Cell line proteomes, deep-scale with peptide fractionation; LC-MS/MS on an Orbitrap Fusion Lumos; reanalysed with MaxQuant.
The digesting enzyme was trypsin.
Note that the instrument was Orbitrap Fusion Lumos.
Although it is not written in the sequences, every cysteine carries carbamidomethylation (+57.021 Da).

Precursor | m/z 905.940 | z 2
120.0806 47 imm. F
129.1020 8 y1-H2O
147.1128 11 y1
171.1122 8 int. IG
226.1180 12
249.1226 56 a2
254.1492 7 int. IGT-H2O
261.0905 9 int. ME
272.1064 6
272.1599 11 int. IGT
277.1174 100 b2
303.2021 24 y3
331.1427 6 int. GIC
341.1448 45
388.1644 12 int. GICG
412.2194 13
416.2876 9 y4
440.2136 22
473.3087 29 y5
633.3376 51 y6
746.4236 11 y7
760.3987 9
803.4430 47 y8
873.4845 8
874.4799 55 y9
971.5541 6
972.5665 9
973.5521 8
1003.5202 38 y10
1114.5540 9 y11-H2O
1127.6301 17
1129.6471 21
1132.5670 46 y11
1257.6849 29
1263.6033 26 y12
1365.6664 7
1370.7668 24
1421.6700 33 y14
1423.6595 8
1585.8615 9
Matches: {"FEIGTMEEAGICGLGVK": 0.99}
Modified residues: only the fixed ones | Molecular formula: C78H127N19O26S2 | Share of listed intensity explained: 72% | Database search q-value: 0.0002 | Residues the ladder does not order: F1-E2, G4-T5, G15-V16